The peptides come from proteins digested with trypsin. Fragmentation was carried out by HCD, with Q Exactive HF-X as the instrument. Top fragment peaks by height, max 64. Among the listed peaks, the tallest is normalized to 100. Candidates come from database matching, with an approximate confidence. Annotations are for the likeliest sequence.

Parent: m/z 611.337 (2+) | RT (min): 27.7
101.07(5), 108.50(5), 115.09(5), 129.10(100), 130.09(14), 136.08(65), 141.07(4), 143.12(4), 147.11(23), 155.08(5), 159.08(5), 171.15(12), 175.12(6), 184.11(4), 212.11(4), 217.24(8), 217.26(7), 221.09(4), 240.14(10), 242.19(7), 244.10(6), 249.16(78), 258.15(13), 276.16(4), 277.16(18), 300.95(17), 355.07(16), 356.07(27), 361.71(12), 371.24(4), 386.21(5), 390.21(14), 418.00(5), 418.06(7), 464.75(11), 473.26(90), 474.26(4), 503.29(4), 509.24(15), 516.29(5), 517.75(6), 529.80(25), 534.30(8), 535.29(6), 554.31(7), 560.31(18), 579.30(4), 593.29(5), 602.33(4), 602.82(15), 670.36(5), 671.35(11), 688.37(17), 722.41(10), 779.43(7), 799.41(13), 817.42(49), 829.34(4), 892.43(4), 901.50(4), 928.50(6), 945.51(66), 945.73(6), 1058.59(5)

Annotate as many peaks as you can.
147.11 → y1 +K
276.16 → y2 +E
390.21 → y3 +N
503.29 → y4 +L
560.31 → y5 +G
688.37 → y6 +Q
817.42 → y7 +E
945.51 → y8 +K
473.26 → y8++
1058.59 → y9 +L
529.80 → y9++
277.16 → b2 +YL
534.30 → b4 +KE
129.10 → y1-H2O
130.09 → y1-NH3
258.15 → y2-H2O
670.36 → y6-H2O
671.35 → y6-NH3
799.41 → y7-H2O
516.29 → b4-H2O
928.50 → b8-H2O
249.16 → a2
602.33 → precursor-H2O++
602.82 → precursor-NH3++
242.19 → int. LK
244.10 → int. NE
101.07 → Imm-Q
136.08 → Imm-Y

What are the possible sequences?
YLKEQGLNEK, probability 0.99